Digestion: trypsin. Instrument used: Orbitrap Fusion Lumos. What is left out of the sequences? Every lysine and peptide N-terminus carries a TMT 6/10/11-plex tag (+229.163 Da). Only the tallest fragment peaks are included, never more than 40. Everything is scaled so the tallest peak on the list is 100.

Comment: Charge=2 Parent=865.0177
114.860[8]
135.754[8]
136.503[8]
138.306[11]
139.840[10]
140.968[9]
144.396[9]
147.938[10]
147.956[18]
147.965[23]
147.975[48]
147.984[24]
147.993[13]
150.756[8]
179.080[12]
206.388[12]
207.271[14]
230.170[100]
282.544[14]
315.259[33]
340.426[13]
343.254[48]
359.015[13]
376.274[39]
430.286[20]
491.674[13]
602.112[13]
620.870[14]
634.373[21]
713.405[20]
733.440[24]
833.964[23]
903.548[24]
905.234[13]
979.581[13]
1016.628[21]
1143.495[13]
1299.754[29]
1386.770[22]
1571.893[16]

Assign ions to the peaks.
y1+ (376.274); y4+ (634.373); y5+ (733.440); y7+ (903.548); y8+ (1016.628); y11+ (1299.754); y12+ (1386.770); b1+ (343.254); b2+ (430.286); b5+ (713.405); a1+ (315.259); intact tag (230.170)

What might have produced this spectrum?
LSPGEIGIVSNGK
Est. probability: 99%
Not ruled out: none found

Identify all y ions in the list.
y1, y4, y5, y7, y8, y11 and y12.

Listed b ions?
b1, b2 and b5.

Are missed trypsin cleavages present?
There are none.